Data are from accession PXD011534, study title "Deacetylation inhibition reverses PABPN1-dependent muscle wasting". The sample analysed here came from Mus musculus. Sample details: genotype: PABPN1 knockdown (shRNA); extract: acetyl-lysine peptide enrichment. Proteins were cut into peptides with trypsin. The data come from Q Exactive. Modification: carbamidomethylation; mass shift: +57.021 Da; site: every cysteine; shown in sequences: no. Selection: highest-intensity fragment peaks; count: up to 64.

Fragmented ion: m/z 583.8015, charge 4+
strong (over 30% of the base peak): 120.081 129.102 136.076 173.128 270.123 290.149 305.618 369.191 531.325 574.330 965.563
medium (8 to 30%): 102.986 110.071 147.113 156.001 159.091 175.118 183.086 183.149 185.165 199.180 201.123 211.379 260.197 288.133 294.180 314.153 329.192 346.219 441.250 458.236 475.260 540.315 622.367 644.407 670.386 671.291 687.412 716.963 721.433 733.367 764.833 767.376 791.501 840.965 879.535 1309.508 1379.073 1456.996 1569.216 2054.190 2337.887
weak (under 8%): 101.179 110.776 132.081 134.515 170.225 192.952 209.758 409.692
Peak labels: 175.118 [y1], 346.219 [y2], 475.260 [y3], 159.091 [y3+++], 574.330 [y4], 687.412 [y5], 288.133 [b2], 329.192 [y2-NH3], 458.236 [y3-NH3], 670.386 [y5-NH3], 270.123 [b2-H2O], 369.191 [b3-H2O], 136.076 [imm Y]
What it could be: {"WTVPEKDGGSPITNYIVEK(carb)R": "low"}